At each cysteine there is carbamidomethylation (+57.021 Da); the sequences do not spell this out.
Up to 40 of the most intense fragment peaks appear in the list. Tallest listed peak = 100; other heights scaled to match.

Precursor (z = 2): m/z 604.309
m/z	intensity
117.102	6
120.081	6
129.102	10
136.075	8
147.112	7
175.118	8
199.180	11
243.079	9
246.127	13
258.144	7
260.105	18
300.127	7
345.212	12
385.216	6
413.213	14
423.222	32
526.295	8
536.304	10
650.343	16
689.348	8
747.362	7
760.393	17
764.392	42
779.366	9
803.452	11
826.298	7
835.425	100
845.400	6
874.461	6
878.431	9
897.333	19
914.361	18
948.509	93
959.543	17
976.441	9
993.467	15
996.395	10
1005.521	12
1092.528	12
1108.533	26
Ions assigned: 147.112: y1; 423.222: y3; 536.304: y4; 650.343: y5; 764.392: y6; 835.425: y7; 948.509: y8; 1108.533: y9; 260.105: b2; 129.102: y1-H2O; 258.144: y2-H2O; 747.362: y6-NH3; 300.127: internal ANN; 413.213: internal LANN; 120.081: immonium F
Candidate sequences: {"VCLANNIFEK": 0.99}
Molecular formula: C53H86N14O16S; Cleavages seen: 8 of 9; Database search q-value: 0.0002; Neutral mass: 1206.603 Da; Residues whose order the peaks leave open: F8-E9

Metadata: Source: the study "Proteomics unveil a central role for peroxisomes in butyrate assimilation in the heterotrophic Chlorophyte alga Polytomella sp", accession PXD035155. Sample: Polytomella sp. SAG 198.80. Sample conditions: strain: SAG 198.80; material: cells; medium: HBP medium with butyrate (1 gC/L); time: exponential growth phase. Proteolysis: trypsin. MS instrument: Q Exactive HF.